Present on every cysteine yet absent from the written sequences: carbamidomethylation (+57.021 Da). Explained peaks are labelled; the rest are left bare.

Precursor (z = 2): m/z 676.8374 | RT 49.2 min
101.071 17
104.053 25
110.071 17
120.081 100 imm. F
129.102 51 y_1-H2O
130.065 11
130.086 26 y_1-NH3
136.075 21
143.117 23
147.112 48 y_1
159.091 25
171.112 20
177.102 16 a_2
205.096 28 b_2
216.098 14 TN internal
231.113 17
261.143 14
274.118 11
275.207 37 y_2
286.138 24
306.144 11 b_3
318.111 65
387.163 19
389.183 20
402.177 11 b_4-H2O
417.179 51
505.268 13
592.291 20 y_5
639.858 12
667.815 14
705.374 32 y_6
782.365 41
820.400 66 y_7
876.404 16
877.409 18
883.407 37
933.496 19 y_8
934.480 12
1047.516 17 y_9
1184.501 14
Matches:
1. FGTNIDLSDDKK | 0.85
2. FGTNIDLSDN(deam)KK | 0.05
Modifications: none; Calculated mass: 1351.6620 Da; Cleavages seen: 8 of 11; Precursor neutral mass: 1351.660 Da; Order not shown by the fragments: F1-G2, S8-D10

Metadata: The origin of the sample is Homo sapiens. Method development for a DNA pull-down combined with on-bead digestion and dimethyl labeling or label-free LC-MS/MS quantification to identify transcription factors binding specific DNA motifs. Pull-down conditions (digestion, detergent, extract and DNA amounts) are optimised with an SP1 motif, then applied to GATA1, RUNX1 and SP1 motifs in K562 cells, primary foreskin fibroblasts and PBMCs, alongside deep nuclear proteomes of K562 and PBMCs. Recorded for this sample: strain: K562; treatment: none (nuclear proteome); extract: nuclear extract, FASP digest; method: label-free, SAX fractionation; fraction: SAX pH 6. Protease used: trypsin. Fragmentation = HCD.